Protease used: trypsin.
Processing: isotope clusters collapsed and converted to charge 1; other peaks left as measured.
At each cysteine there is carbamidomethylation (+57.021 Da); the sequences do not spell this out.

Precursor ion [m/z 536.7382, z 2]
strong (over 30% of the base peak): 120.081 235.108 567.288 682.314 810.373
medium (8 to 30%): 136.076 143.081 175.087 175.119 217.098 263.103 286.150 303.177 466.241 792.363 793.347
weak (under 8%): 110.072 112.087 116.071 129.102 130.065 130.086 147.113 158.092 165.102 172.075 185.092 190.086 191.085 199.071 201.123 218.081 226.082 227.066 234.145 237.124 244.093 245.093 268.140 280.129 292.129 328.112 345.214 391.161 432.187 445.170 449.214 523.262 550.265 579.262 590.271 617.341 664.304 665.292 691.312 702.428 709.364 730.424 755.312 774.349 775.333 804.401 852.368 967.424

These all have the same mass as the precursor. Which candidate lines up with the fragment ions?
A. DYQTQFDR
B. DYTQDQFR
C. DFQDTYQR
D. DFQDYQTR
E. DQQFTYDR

C fits best. Matched b and y ion counts: 1 for A, 1 for B, 8 for C, 6 for D and 2 for E.

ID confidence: 99%
Peak labels:
175.12	y1 +R
303.18	y2 +Q
466.24	y3 +Y
567.29	y4 +T
682.31	y5 +D
810.37	y6 +Q
263.10	b2 +DF
391.16	b3 +Q
158.09	y1-NH3
286.15	y2-NH3
449.21	y3-NH3
550.27	y4-NH3
664.30	y5-H2O
665.29	y5-NH3
792.36	y6-H2O
793.35	y6-NH3
245.09	b2-H2O
235.11	a2
244.09	QD internal
292.13	YQ internal
112.09	imm(R-NH3)
120.08	imm(F)
136.08	imm(Y)